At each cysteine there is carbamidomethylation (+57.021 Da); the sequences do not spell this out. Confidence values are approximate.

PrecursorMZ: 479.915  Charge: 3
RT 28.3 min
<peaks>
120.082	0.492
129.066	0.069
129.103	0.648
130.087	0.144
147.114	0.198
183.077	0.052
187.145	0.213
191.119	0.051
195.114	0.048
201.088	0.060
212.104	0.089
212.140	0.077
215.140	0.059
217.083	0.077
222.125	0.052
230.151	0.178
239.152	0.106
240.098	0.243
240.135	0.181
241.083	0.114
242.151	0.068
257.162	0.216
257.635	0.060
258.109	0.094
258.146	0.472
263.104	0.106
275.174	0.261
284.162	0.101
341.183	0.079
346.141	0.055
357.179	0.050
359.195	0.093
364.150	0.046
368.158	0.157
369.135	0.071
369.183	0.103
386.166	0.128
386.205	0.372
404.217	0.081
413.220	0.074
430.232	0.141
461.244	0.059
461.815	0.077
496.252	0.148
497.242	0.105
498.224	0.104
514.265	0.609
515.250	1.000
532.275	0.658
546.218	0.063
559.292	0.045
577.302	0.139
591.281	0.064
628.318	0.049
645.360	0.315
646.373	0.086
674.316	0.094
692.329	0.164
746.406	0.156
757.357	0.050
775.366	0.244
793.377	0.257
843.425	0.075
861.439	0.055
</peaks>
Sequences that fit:
1. TKEAFDTIQEQK (0.99)
Modified residues: none
Calculated mass: 1436.7147 Da
Matched intensity: 79%
Protein: Spindle assembly abnormal protein 6 homolog (SASS6, Q6UVJ0)
Residues: 341-352
Organism: Homo sapiens
Precursor neutral mass: 1436.723 Da
Stretches of unproven order: T1-K2
Labelled peaks: 515.25 y4-17; 532.28 y4; 129.10 y1-18; 514.27 y4-18; 120.08 immonium F; 258.15 y2-17; 386.21 y3-18; 645.36 y5; 275.17 y2; 793.38 b7; 775.37 b7-18; 240.10 internal QE-18; 257.16 y2-18; 187.15 internal TI-28; 147.11 y1; 230.15 b2; 692.33 b6; 746.41 y6; 130.09 y1-17; 430.23 b4; 577.30 b5; 263.10 internal FD; 258.11 internal QE; 674.32 b6-18; 359.20 b3; 404.22 y3; 341.18 b3-18; 212.14 b2-18; 217.08 internal DT; 843.43 y7-18; 242.15 internal IQ; 257.64 y4-18^2; 201.09 internal EA; 215.14 internal TI; 861.44 y7; 346.14 internal FDT-18; 183.08 internal EA-18; 364.15 internal FDT; 559.29 b5-18

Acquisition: organism=Homo sapiens. Proteolysis: trypsin. The data were collected using HCD fragmentation.